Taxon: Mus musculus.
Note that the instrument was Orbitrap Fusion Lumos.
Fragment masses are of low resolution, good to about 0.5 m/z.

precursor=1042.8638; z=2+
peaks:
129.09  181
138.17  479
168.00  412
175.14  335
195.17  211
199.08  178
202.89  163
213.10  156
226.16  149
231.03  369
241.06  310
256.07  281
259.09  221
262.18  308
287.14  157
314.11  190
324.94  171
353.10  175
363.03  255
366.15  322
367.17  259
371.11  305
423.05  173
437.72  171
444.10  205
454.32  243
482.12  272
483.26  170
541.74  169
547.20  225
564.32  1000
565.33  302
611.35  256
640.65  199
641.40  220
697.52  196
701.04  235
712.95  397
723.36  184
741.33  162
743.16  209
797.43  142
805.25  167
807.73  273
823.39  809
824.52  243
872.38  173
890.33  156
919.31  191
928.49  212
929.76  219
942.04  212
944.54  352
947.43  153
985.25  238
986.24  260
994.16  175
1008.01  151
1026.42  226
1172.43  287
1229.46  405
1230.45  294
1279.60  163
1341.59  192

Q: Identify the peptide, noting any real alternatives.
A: EEEGDS(+79.97)EGEGYGSDSNTSR (99%)

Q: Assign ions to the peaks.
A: 175.14 y_1, 231.03 a_2, 241.06 b_2-H2O, 259.09 b_2, 262.18 y_2, 547.20 y_5-NH3, 564.32 y_5, 565.33 y_5 iso1, 823.39 y_8, 824.52 y_8 iso1, 994.16 precursor-H3PO4++, 1026.42 y_10-NH3, 1172.43 y_11, 1229.46 y_12, 1230.45 y_12 iso1

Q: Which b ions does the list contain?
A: b2.